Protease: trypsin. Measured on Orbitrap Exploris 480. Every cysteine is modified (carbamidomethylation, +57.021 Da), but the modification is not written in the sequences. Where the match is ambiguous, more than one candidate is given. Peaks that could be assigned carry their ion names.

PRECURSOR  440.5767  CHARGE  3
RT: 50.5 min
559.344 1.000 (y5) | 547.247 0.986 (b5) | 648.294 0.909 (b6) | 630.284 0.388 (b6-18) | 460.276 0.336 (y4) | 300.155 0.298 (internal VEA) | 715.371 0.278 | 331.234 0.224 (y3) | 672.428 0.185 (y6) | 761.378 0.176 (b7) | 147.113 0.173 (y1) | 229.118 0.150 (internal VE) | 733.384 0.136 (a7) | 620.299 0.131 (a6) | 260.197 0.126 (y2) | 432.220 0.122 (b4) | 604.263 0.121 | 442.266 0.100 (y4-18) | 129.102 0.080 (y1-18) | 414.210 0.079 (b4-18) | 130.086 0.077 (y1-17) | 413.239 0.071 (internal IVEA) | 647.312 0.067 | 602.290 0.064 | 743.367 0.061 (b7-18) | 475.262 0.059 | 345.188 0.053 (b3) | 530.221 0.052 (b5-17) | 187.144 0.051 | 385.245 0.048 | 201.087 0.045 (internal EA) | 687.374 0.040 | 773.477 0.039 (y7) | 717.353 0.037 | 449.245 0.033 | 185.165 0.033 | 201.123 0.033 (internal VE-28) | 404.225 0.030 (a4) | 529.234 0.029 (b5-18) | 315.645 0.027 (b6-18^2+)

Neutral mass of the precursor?
Take the m/z, subtract 1.00728, multiply what remains by 3, and you get 1318.708 Da.

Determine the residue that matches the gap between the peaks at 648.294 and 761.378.
The spacing of 113.084 matches leucine or isoleucine (L/I), whose residue mass is 113.084.

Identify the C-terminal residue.
Lysine [K].

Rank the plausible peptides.
RTSSDTIVEALK
P(correct): 99%

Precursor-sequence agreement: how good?
Error -0.7 ppm vs. calculated m/z 440.5770.

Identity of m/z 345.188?
m/z 345.188 is identified as b3, representing the first 3 residues (RTS), charge 1+.

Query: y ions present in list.
y1, y2, y3, y4, y5, y6 and y7.